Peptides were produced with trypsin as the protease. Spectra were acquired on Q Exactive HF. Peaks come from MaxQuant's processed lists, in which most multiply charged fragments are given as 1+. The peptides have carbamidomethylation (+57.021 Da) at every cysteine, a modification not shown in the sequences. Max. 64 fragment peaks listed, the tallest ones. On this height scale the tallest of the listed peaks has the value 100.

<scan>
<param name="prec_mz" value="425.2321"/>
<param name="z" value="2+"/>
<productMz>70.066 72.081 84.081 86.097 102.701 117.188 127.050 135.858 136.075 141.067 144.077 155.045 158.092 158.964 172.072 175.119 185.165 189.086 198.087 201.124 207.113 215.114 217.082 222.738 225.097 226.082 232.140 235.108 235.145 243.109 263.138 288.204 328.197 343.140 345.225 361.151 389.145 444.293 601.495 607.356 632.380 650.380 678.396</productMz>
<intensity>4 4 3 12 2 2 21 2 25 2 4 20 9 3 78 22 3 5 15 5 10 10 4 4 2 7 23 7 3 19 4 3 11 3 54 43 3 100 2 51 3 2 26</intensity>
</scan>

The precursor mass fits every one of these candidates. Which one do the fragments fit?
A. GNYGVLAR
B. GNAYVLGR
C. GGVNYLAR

The answer is GNAYVLGR, option B. The number of matched b and y ions is 3 for A, 8 for B and 1 for C.

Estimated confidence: confident, 99%
Peak assignments: imm V (72.081) | imm L/I (86.097) | imm Y (136.075) | a2 (144.077) | b2-NH3 (155.045) | y1-NH3 (158.092) | b2 (172.072) | y1 (175.119) | int(AY-CO) (207.113) | a3 (215.114) | b3-H2O (225.097) | b3-NH3 (226.082) | y2 (232.140) | int(AY) (235.108) | int(YV-CO) (235.145) | b3 (243.109) | int(YV) (263.138) | y3-NH3 (328.197) | y3 (345.225) | b4-NH3 (389.145) | y4 (444.293) | y5 (607.356) | y6 (678.396)